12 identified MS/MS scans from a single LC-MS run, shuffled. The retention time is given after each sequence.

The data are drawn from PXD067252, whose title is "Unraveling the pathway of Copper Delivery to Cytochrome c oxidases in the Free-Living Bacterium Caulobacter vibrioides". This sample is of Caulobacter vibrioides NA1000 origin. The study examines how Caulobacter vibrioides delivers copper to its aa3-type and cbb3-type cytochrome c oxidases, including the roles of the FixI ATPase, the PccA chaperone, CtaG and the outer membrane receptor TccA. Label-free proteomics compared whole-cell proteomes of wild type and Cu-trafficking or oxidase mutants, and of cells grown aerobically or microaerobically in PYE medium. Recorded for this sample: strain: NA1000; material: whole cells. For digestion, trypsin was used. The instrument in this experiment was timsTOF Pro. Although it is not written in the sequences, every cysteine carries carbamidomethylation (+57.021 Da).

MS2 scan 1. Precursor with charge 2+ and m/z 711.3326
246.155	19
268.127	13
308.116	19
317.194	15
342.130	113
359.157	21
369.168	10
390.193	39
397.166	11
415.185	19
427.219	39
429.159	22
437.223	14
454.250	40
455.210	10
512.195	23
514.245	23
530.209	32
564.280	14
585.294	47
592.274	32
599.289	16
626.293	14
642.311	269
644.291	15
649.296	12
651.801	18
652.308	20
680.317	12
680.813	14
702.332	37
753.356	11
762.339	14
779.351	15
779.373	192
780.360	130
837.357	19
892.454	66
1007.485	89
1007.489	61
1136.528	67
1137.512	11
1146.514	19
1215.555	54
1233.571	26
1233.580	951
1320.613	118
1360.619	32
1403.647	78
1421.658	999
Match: TSPEDIHGMHAAR [very strong]
Explained peaks: 246.155 -> y2, 268.127 -> b3-H2O, 317.194 -> y3, 342.130 -> int PED, 390.193 -> y7^2, 397.166 -> b4-H2O, 415.185 -> b4, 429.159 -> int SPED, 437.223 -> y4-NH3, 454.250 -> y4, 512.195 -> b5-H2O, 530.209 -> b5, 585.294 -> y5, 592.274 -> int PEDIH, 642.311 -> y6, 649.296 -> int PEDIHG, 651.801 -> y12-H2O^2, 652.308 -> y12-NH3^2, 702.332 -> precursor-H2O^2, 762.339 -> b7-H2O, 779.373 -> y7, 780.360 -> b7, 837.357 -> b8, 892.454 -> y8, 1007.485 -> y9, 1136.528 -> y10, 1215.555 -> y11-H2O, 1233.580 -> y11, 1320.613 -> y12, 1421.658 -> precursor
tR = 18.4 min

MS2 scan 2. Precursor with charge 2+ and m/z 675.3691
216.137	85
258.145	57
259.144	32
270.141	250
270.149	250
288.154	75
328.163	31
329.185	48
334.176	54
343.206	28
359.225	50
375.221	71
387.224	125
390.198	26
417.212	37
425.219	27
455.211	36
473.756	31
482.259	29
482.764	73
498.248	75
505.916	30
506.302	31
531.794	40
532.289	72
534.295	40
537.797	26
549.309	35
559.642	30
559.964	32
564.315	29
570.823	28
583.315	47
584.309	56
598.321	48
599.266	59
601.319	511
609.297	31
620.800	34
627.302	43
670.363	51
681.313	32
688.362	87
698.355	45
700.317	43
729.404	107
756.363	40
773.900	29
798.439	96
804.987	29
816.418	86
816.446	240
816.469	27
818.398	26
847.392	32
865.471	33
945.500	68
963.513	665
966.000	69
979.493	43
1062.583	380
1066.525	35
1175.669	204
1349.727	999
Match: SSIVFSKPEVEK [very strong]
Explained peaks: 258.145 -> y2-H2O, 270.141 -> b3-H2O, 288.154 -> b3, 334.176 -> int VFS, 375.221 -> y3, 387.224 -> b4, 455.211 -> int PEVE, 473.756 -> y8-NH3^2, 482.259 -> y8^2, 531.794 -> y9^2, 534.295 -> b5, 537.797 -> b10^2, 583.315 -> y5-H2O, 601.319 -> y5, 729.404 -> y6, 798.439 -> y7-H2O, 816.446 -> y7, 945.500 -> y8-H2O, 963.513 -> y8, 1062.583 -> y9, 1175.669 -> y10, 1349.727 -> precursor
tR = 28.2 min

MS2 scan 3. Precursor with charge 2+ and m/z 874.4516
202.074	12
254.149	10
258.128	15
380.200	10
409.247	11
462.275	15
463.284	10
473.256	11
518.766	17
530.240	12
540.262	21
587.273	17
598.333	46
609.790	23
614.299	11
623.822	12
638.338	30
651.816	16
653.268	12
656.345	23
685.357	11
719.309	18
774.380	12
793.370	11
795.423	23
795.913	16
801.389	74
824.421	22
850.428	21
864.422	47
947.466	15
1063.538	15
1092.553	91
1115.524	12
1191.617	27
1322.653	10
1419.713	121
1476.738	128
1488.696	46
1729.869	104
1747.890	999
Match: TGIGPMVGHNVSHSNIK [very strong]
Explained peaks: 254.149 -> b3-H2O, 598.333 -> y5, 638.338 -> b7-H2O, 656.345 -> b7, 685.357 -> y6, 795.423 -> y15^2, 801.389 -> b16^2, 850.428 -> b9, 1063.538 -> b11, 1092.553 -> y10, 1191.617 -> y11, 1322.653 -> y12, 1419.713 -> y13, 1476.738 -> y14, 1488.696 -> b15, 1747.890 -> precursor
tR = 34.6 min

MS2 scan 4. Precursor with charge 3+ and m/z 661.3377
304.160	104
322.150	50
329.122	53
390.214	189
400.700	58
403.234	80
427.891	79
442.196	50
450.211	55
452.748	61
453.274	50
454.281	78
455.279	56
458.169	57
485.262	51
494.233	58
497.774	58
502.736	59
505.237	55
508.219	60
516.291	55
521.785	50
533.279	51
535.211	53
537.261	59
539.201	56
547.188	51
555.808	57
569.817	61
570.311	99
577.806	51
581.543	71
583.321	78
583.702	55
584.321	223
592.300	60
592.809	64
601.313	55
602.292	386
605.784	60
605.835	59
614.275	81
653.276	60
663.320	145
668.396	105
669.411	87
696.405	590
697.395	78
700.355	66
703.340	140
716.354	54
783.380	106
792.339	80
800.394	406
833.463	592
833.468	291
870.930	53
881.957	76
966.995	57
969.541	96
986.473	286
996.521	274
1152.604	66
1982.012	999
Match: SRPIELHYWPTPN(deam)GWK [very strong]
Explained peaks: 390.214 -> y3, 400.700 -> y7^2, 453.274 -> int PIEL, 454.281 -> b4, 505.237 -> y4, 583.321 -> b5, 602.292 -> y5, 696.405 -> b6, 703.340 -> y6, 800.394 -> y7, 833.463 -> b7, 986.473 -> y8, 996.521 -> b8
tR = 37.4 min

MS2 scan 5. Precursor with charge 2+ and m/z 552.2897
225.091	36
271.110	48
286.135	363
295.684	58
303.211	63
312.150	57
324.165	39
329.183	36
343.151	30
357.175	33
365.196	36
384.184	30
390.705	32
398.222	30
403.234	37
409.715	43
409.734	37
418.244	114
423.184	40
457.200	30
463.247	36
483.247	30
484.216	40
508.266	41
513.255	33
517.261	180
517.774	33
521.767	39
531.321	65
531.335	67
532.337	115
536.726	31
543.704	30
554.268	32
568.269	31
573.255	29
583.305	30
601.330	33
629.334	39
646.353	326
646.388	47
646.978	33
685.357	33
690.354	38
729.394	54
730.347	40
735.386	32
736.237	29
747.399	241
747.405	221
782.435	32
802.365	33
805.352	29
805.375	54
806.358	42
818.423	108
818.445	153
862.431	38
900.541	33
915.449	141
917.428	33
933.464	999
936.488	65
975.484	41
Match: AVDATDLDRK [very strong]
Explained peaks: 286.135 -> b3, 303.211 -> y2, 329.183 -> a4, 357.175 -> b4, 365.196 -> y6-H2O^2, 409.715 -> y7^2, 418.244 -> y3, 508.266 -> y9-NH3^2, 531.321 -> y4, 573.255 -> b6, 629.334 -> y5-NH3, 646.353 -> y5, 729.394 -> y6-H2O, 747.399 -> y6, 818.445 -> y7, 915.449 -> y8-H2O, 933.464 -> y8
tR = 17.6 min

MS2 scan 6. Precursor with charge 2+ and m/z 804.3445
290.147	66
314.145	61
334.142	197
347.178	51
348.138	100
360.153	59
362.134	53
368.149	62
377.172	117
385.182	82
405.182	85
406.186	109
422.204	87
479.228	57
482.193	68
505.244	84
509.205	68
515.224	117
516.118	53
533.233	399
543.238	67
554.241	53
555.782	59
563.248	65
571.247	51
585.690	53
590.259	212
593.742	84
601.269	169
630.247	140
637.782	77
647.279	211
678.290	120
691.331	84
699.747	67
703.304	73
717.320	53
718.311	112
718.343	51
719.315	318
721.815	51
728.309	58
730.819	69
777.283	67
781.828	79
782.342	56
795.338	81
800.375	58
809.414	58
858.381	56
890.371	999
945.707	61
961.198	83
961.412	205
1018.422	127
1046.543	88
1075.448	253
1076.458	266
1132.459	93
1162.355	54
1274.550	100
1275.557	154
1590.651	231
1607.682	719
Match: ADFAQGGAPDDSKAEE [very strong]
Explained peaks: 314.145 -> int AQGG, 334.142 -> b3, 348.138 -> y3, 405.182 -> b4, 505.244 -> a5, 515.224 -> b5-H2O, 533.233 -> b5, 543.238 -> int PDDSK, 590.259 -> b6, 593.742 -> y12-NH3^2, 630.247 -> b7-NH3, 637.782 -> y13^2, 647.279 -> b7, 678.290 -> y6, 718.311 -> b8, 721.815 -> b15-H2O^2, 730.819 -> b15^2, 795.338 -> precursor-H2O^2, 890.371 -> y8, 961.412 -> y9, 1018.422 -> y10, 1075.448 -> y11, 1076.458 -> y11 isotope, 1132.459 -> b12, 1274.550 -> y13, 1275.557 -> y13 isotope, 1607.682 -> precursor
tR = 20.2 min

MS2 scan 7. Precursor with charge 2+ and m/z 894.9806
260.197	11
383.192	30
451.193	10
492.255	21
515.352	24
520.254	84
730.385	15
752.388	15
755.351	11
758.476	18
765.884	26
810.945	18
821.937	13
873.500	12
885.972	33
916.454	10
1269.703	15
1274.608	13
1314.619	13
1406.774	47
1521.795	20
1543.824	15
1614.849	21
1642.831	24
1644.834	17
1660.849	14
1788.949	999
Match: PAVDHPLADDKDIAALK [very strong]
Explained peaks: 260.197 -> y2, 383.192 -> b4, 492.255 -> a5, 515.352 -> y5, 520.254 -> b5, 730.385 -> b7, 752.388 -> y14-H2O^2, 758.476 -> y7, 810.945 -> y15^2, 821.937 -> b16^2, 873.500 -> y8, 885.972 -> precursor-H2O^2, 916.454 -> b9, 1269.703 -> y12, 1274.608 -> b12, 1406.774 -> y13, 1521.795 -> y14, 1614.849 -> a16, 1642.831 -> b16, 1788.949 -> precursor
tR = 42.5 min

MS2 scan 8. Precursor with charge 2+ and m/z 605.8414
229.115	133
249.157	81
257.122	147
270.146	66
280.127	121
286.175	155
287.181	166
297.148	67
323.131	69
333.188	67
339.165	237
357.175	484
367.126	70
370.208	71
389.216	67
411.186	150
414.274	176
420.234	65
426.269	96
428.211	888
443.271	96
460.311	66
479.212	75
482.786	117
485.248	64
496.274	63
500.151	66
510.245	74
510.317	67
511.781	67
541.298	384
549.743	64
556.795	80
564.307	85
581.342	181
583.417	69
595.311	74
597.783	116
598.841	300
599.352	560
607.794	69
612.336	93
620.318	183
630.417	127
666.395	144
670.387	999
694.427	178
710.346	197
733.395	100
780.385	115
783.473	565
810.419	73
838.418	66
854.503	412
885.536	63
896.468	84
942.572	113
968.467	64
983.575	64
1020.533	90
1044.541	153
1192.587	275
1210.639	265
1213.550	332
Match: DLQAIAGQKPVA [very strong]
Explained peaks: 229.115 -> b2, 257.122 -> int AGQ, 286.175 -> y3, 339.165 -> b3-H2O, 357.175 -> b3, 370.208 -> int IAGQ, 411.186 -> b4-NH3, 414.274 -> y4, 426.269 -> int LQAI, 428.211 -> b4, 511.781 -> b10^2, 541.298 -> b5, 595.311 -> b6-NH3, 599.352 -> y6, 612.336 -> b6, 670.387 -> y7, 780.385 -> b8-NH3, 783.473 -> y8, 854.503 -> y9
tR = 30.5 min

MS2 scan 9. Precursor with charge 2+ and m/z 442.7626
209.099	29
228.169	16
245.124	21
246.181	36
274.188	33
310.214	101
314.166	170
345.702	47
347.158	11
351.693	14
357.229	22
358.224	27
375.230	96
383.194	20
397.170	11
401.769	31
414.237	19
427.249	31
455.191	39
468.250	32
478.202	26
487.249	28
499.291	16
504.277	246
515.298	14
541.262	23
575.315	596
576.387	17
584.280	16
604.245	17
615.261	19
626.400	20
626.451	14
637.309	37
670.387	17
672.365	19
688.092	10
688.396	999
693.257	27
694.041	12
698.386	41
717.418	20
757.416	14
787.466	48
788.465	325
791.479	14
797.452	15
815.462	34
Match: PVIAEISR [very strong]
Explained peaks: 245.124 -> y2-NH3, 310.214 -> b3, 357.229 -> y3-H2O, 375.230 -> y3, 487.249 -> y4-NH3, 504.277 -> y4, 575.315 -> y5, 670.387 -> y6-H2O, 688.396 -> y6, 787.466 -> y7
tR = 37.1 min

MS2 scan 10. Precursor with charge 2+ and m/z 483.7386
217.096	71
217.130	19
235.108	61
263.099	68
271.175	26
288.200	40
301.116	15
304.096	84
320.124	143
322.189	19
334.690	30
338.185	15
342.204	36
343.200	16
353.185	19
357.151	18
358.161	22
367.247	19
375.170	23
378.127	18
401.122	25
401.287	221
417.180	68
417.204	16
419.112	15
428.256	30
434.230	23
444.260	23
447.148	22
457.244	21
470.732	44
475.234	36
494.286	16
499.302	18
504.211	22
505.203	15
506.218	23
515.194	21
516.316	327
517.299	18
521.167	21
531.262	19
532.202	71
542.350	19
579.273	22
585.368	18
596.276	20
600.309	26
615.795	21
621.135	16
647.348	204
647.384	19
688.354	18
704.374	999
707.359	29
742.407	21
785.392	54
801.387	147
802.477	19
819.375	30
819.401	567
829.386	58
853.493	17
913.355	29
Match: FDGMDLIR [very strong]
Explained peaks: 235.108 -> a2, 263.099 -> b2, 271.175 -> y2-NH3, 288.200 -> y2, 304.096 -> int DGM, 320.124 -> b3, 342.204 -> int DLI, 401.287 -> y3, 417.180 -> int GMDL, 475.234 -> precursor-NH3^2, 516.316 -> y4, 647.348 -> y5, 704.374 -> y6, 801.387 -> y7-H2O, 819.401 -> y7
tR = 37.3 min

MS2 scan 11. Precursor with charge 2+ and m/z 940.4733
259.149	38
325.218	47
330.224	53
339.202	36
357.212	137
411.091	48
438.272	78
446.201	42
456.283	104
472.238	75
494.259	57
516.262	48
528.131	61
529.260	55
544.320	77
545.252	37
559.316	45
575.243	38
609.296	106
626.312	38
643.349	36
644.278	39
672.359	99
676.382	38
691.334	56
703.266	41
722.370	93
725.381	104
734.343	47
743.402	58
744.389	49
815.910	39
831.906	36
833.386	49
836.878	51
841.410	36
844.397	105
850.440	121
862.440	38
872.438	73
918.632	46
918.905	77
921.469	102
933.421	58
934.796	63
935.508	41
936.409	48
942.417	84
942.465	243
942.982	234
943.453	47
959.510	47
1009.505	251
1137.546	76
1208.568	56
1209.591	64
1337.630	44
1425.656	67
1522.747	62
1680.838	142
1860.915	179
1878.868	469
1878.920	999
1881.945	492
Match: TVGVVSEAQ(deam)SAQIDEAFK [strong]
Explained peaks: 339.202 -> b4-H2O, 357.212 -> b4, 438.272 -> b5-H2O, 456.283 -> b5, 494.259 -> y4, 609.296 -> y5, 672.359 -> b7, 722.370 -> y6, 725.381 -> b8-H2O, 743.402 -> b8, 831.906 -> y16-NH3^2, 850.440 -> y7, 872.438 -> b9, 921.469 -> y8, 1137.546 -> y10, 1208.568 -> y11, 1337.630 -> y12
tR = 37.3 min

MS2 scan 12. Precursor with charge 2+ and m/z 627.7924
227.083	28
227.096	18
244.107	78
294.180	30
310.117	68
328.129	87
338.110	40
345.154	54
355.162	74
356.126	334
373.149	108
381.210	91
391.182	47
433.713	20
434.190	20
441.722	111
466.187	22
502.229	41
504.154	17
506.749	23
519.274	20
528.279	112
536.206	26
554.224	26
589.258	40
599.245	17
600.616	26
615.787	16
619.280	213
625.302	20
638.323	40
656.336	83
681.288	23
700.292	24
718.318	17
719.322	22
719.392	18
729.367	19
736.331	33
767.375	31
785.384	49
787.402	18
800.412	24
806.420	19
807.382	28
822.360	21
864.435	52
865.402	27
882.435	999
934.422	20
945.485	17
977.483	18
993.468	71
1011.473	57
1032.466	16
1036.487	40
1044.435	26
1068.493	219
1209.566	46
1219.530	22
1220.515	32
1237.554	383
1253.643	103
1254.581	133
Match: WGEPEQFSFK [very strong]
Explained peaks: 244.107 -> b2, 294.180 -> y2, 345.154 -> a3, 355.162 -> int PEQ, 373.149 -> b3, 381.210 -> y3, 441.722 -> y7^2, 502.229 -> int PEQF, 528.279 -> y4, 589.258 -> int PEQFS, 599.245 -> b5, 619.280 -> precursor-NH3^2, 638.323 -> y5-H2O, 656.336 -> y5, 736.331 -> int PEQFSF, 767.375 -> y6-H2O, 785.384 -> y6, 865.402 -> y7-NH3, 882.435 -> y7, 993.468 -> y8-H2O, 1011.473 -> y8, 1068.493 -> y9, 1254.581 -> precursor
tR = 39.6 min